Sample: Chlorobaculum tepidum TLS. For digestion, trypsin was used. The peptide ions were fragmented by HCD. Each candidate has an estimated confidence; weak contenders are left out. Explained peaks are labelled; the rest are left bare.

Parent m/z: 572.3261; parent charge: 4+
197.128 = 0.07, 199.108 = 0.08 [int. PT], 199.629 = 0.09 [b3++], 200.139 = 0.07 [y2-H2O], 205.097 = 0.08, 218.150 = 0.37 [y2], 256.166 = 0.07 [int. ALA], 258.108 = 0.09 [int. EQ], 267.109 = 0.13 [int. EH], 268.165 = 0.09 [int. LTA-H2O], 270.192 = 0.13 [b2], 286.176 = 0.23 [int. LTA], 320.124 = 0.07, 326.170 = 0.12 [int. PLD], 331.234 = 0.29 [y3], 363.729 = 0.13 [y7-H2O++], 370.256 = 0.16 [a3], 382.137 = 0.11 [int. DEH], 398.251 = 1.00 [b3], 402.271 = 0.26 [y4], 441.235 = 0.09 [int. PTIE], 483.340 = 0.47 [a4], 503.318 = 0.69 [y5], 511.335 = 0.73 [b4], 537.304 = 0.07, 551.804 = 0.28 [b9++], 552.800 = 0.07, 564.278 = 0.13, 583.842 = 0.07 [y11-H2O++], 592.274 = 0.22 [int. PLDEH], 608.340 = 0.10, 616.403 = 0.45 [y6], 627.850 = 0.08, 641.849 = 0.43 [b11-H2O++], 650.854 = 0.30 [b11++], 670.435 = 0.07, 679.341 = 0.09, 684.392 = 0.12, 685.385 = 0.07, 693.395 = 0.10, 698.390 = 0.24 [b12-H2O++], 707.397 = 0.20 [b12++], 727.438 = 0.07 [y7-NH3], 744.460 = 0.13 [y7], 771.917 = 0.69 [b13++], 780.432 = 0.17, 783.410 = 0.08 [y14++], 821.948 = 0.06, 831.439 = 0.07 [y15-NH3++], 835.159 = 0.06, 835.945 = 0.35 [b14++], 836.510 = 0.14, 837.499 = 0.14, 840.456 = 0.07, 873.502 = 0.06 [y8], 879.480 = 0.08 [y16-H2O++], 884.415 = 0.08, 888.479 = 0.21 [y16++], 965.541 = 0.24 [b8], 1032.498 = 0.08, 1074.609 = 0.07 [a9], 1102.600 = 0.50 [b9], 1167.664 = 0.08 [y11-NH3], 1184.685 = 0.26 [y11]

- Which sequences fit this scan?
  RIQIPLDEHPTIEQLTALAK, confident, 99%

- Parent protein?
  Citrate lyase, subunit1 (CT1089, Q8KDG1), residues 137 to 156.

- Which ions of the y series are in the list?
  y2, y3, y4, y5, y6, y7, y8, y11, y14 and y16.